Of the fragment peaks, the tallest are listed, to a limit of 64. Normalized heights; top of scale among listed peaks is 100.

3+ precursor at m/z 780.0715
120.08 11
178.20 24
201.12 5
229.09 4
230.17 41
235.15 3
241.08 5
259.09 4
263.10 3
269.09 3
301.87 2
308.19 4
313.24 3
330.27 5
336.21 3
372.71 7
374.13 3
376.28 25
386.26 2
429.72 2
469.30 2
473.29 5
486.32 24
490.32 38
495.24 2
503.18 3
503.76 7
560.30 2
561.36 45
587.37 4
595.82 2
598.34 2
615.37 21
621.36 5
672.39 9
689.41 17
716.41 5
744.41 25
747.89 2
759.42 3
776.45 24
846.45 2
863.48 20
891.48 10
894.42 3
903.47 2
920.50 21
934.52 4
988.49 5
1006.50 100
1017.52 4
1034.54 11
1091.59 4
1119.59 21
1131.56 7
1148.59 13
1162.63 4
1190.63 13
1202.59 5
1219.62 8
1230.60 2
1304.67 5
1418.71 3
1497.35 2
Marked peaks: {"imm F": 120.08, "int(NN)": 229.09, "whole tag": 230.17, "b(2)-NH3 2+": 235.15, "int(EE-H2O)": 241.08, "int(EE)": 259.09, "int(FD)": 263.10, "b(3) 2+": 308.19, "a(1)": 330.27, "b(4) 2+": 372.71, "y(1)": 376.28, "b(2)-NH3": 469.30, "y(2)-NH3": 473.29, "b(2)": 486.32, "y(2)": 490.32, "b(6)-NH3 2+": 495.24, "b(6) 2+": 503.76, "b(7) 2+": 560.30, "y(3)": 561.36, "a(3)": 587.37, "b(8) 2+": 595.82, "b(3)-NH3": 598.34, "b(3)": 615.37, "y(4)-NH3": 672.39, "y(4)": 689.41, "a(4)": 716.41, "b(4)": 744.41, "y(5)-NH3": 759.42, "y(5)": 776.45, "y(6)-NH3": 846.45, "y(6)": 863.48, "b(5)": 891.48, "y(7)-NH3": 903.47, "y(7)": 920.50, "b(6)-H2O": 988.49, "b(6)": 1006.50, "y(8)-NH3": 1017.52, "y(8)": 1034.54, "a(7)": 1091.59, "b(7)": 1119.59, "y(9)-NH3": 1131.56, "y(9)": 1148.59, "a(8)": 1162.63, "b(8)": 1190.63, "y(10)-NH3": 1202.59, "y(10)": 1219.62, "b(9)": 1304.67, "b(10)": 1418.71}
Assignment: (+229.16)-KQEEFDIANNGSSQANK(+229.16)
Chance of being right: 0.90
Other contenders: K(+229.16)QEEFDIANNGSSQANK(+229.16) (0.10)
The peaks do not settle the modification site.
Calculated monoisotopic mass: 2337.1966 Da
Precursor error: -1.7 ppm
Intensity explained: 90%
Order not shown by the fragments: K1-Q2

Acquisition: The specimen is from Mus musculus. The sample: run type: fraction series; material: liver; genotype: Hlcs floxed; time: 24 h fasted; tmt mix: eGFP-injected control and iCre-injected Hlcs liver knockout; fraction: 19. Digest: trypsin. The spectra come from Orbitrap Fusion Lumos, and fragmentation was by HCD.